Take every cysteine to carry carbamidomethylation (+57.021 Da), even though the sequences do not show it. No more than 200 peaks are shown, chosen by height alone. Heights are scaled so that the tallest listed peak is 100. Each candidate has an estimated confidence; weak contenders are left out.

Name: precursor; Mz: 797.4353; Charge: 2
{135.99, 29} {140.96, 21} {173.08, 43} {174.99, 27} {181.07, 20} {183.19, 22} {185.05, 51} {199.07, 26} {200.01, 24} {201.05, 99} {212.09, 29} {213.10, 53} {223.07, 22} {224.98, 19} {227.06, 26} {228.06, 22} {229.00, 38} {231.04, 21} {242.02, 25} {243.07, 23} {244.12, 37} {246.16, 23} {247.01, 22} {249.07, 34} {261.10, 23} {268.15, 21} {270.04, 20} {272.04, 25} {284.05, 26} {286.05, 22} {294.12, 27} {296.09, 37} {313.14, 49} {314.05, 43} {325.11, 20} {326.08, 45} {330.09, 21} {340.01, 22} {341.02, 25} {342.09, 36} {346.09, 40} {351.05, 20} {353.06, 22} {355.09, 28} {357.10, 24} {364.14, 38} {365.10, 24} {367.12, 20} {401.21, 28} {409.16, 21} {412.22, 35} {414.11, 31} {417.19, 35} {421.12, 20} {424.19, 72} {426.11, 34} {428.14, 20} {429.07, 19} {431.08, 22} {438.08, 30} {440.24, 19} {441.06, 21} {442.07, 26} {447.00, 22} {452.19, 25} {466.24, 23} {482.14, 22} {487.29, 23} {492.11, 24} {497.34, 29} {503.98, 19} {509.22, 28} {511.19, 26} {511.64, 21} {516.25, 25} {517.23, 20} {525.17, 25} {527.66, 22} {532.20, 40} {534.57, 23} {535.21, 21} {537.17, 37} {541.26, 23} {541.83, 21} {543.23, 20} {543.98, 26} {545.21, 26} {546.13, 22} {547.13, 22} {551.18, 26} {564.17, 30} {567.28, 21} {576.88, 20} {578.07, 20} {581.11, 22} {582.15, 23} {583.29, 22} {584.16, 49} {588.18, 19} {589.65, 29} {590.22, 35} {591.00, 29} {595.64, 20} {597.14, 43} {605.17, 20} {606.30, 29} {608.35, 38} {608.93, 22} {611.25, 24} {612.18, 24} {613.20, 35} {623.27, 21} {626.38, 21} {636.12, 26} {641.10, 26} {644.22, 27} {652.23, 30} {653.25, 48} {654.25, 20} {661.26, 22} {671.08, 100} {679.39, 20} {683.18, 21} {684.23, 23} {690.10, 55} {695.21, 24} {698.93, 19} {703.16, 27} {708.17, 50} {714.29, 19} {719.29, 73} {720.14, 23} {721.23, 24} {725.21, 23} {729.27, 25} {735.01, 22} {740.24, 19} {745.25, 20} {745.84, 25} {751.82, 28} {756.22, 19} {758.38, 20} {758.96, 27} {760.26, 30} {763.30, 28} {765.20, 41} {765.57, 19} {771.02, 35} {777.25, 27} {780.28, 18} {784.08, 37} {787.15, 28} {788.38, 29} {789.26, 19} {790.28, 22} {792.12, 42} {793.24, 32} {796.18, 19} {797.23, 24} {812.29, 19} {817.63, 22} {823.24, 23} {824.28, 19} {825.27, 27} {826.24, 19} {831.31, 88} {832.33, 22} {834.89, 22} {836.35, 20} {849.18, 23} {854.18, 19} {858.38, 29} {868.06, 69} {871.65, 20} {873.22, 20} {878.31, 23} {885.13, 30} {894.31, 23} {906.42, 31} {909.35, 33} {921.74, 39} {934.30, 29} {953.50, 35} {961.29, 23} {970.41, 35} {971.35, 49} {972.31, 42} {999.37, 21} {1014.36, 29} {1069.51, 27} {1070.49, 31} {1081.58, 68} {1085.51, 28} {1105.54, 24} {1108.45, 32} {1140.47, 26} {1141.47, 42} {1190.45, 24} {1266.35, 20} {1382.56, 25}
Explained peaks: 174.99 y(1) +R; 653.25 y(5); 823.24 y(7) +GL; 412.22 y(7)++; 970.41 y(8) +F; 1069.51 y(9) +V; 1140.47 y(10) +A; 213.10 b(2) +VI; 326.08 b(3) +L; 525.17 b(5) +QA; 606.30 b(6)-H2O; 185.05 a(2); 497.34 a(5); 788.38 parent-H2O++; 135.99 immonium Y; 654.25 y(5) iso1
Sequences that fit:
* VILQAVFGLYEGER	90%
Mods: none
Calculated monoisotopic mass: 1592.8562 Da
Precursor error: -0.1 ppm
Cleavages seen: 8 of 13
Precursor neutral mass: 1592.856 Da
Order not fixed by the main ion series: V1-I2, G8-L9, Y10-E13

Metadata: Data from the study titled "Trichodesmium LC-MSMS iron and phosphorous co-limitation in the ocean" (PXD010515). The analysed material came from Trichodesmium erythraeum IMS101. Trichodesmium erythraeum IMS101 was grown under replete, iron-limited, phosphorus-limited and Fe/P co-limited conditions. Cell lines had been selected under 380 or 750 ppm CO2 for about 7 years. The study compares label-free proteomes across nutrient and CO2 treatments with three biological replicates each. Sample details: strain: IMS101. Protease for the digest: trypsin. Mass spectrometer: Orbitrap Fusion. Fragment m/z values are accurate only to about 0.5.